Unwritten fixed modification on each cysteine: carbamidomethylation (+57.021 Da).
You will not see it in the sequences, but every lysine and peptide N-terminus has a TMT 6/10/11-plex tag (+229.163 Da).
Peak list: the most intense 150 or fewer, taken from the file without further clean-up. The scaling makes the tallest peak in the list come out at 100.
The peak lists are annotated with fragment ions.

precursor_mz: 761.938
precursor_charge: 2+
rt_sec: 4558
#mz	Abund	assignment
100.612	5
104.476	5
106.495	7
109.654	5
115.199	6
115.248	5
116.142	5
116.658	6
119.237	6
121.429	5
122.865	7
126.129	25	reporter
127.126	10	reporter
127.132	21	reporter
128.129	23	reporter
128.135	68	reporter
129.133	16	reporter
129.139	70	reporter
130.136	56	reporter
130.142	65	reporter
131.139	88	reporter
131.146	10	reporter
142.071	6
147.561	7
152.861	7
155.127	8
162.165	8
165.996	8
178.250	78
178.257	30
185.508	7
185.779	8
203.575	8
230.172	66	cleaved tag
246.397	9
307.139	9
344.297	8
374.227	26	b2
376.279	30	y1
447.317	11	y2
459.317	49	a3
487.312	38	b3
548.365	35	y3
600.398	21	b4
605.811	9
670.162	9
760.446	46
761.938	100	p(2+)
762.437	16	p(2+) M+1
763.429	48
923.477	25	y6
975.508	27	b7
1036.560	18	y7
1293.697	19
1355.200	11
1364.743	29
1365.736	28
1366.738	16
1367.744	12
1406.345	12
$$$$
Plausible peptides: {"SGIIM[Dioxidation]PDTAK": "85%", "none of these": "15%"}
Mods: dioxidation on M5
Monoisotopic mass: 1521.8478 Da
Source protein: Co-chaperonin GroES (groES, B8FNT6)
Residues: 23-32
Stretches of unproven order: S1-G2, M5-D7

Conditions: Source species: Desulfitobacterium hafniense DCB-2. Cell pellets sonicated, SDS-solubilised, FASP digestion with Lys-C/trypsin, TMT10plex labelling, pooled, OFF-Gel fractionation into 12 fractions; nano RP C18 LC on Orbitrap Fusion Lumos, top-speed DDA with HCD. Sample details: strain: DCB-2; material: cells; extract: OFF-Gel peptide fraction; fraction: 03. Digest: trypsin. Precursors were fragmented using HCD; instrument: Orbitrap Fusion Lumos.